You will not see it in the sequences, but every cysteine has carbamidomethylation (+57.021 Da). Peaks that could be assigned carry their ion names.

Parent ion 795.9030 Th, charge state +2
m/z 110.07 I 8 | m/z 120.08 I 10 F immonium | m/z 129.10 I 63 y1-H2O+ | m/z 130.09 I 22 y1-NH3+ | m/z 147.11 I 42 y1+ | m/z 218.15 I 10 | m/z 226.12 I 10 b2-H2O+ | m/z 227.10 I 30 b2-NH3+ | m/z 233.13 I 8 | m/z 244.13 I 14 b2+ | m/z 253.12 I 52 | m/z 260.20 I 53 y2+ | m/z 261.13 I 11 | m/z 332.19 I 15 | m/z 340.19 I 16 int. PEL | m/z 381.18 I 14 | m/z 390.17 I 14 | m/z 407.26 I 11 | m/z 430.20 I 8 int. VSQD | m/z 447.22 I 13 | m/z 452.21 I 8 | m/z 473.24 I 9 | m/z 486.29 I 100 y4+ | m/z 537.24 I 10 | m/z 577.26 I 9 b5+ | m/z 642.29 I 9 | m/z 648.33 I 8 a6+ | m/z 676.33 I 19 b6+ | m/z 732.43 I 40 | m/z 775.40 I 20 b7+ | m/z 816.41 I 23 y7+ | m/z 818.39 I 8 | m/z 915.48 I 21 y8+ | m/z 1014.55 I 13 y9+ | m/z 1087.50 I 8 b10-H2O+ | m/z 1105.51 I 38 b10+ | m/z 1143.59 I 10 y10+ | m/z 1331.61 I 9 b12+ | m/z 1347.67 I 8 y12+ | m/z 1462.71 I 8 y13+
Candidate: KDGFEVVSQDPELK
Estimated confidence: high, 99%
Close rivals: none in contention
Modifications: none; Elemental formula: C70H111N17O25; Calculated mass: 1589.7937 Da; Matched intensity: 70%; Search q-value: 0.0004; From protein: Putative rRNA methyltransferase (LOC118266731, A0A2H1VBU3); Position in protein: 625-638; Order not shown by the fragments: G3-F4, S8-D10, P11-E12

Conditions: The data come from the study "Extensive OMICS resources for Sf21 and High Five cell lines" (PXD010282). The study's record names Spodoptera frugiperda and Trichoplusia ni. Sample conditions: strain: Sf21; material: cells; extract: tryptic peptides, high pH reversed-phase prefractionated; method: MaxQuant Andromeda peak list, HCD FTMS. The proteins underwent trypsin digestion. Fragment m/z values are singly charged equivalents where a charge could be assigned, and as recorded otherwise.